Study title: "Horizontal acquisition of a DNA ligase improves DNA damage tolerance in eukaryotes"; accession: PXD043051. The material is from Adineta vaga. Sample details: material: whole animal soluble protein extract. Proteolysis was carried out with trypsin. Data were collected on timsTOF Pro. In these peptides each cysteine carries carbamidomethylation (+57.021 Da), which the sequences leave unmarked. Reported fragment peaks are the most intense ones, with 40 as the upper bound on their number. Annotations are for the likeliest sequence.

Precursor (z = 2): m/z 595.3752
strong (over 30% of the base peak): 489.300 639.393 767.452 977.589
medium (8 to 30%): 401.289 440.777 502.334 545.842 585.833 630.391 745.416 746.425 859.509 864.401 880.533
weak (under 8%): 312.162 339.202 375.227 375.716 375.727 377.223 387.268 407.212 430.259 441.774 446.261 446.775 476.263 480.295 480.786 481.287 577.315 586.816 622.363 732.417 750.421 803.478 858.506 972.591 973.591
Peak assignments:
401.29 y3
502.33 y4
639.39 y5
767.45 y6
880.53 y7
440.78 y7^2
977.59 y8
489.30 y8^2
545.84 y9^2
622.36 y5-NH3
750.42 y6-NH3
375.23 y6-H2O^2
375.72 y6-NH3^2
480.30 y8-H2O^2
480.79 y8-NH3^2
339.20 int PIQ
476.26 int PIQH
481.29 y8-NH3^2+i
ID: VIPIQHTLIR, 99%
Modified residues: none
Precursor error: +1.3 ppm
Share of listed intensity explained: 71%
Neutral mass: 1188.736 Da
Order not fixed by the main ion series: L8-R10